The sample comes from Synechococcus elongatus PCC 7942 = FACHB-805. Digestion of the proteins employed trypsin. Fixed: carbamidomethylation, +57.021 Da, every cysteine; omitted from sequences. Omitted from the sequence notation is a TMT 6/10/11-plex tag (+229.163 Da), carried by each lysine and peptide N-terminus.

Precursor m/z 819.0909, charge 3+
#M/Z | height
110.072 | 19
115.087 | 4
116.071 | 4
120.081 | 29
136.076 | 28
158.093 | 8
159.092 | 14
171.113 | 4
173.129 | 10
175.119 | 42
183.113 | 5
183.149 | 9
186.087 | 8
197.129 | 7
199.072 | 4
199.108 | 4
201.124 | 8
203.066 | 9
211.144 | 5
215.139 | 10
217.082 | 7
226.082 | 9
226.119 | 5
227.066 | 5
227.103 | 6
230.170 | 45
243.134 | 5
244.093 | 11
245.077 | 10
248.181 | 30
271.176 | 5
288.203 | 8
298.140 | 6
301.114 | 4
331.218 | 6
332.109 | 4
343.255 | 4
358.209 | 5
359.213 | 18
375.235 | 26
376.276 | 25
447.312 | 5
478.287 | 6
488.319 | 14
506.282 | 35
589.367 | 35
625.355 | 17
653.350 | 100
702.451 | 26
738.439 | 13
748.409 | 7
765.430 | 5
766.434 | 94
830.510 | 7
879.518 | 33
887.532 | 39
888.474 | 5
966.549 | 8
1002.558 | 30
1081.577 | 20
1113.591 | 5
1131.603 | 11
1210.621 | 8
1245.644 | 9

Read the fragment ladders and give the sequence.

The neutral mass calculated from the precursor m/z 819.0909 and charge 3+ is 2454.251 Da.

Series: y; read from: C-terminus; start: water plus a proton (19.018):
y1 175.119: +156.101 = R
y2 288.203: +113.084 = L/I
y3 375.235: +87.032 = S
y4 488.319: +113.084 = L/I
y5 589.367: +101.048 = T
y6 702.451: +113.084 = L/I
y7 830.510: +128.059 = Q
y8 887.532: +57.022 = G
y9 1002.558: +115.026 = D
y10 1131.603: +129.045 = E
y11 1245.644: +114.041 = N
Remaining mass between the last y ion and MH+: 1209.61 = a stretch of undetermined residues

b series (read from the N-terminus; start 1.007, a proton):
b1 359.213: +358.206 = E with the terminal +229.16
b2 506.282: +147.069 = F
b3 653.350: +147.068 = F
b4 766.434: +113.084 = L/I
b5 879.518: +113.084 = L/I
b6 966.549: +87.031 = S
b7 1081.577: +115.028 = D
b8 1210.621: +129.044 = E

The peptide comes out as EFFILSDENEDGQLTLSIR, calculated mass 2454.248 Da. Note that the steps do not separate L from I.

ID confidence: secure
Fragment annotation:
653.35,b3
766.43,b4
230.17,cleaved tag
175.12,y1
887.53,y8
506.28,b2
589.37,y5
879.52,b5
1002.56,y9
120.08,imm(F)
702.45,y6
375.24,y3
1081.58,b7
359.21,b1
625.36,a3
488.32,y4
738.44,a4
244.09,int(EN)
1131.60,y10
173.13,int(LS-CO)
245.08,int(DE)
215.14,int(LT)
1245.64,y11
226.08,int(EN-H2O)
203.07,int(SD)
288.20,y2
158.09,y1-NH3
1210.62,b8
201.12,int(LS)
186.09,int(GQ)
966.55,b6
197.13,int(LT-H2O)
217.08,int(DE-CO)
830.51,y7
478.29,a2
331.22,a1
1113.59,y10-H2O
227.07,int(DE-H2O)
358.21,y3-NH3
271.18,y2-NH3
183.11,int(LS-H2O)
332.11,int(SDE)
301.11,int(DGQ)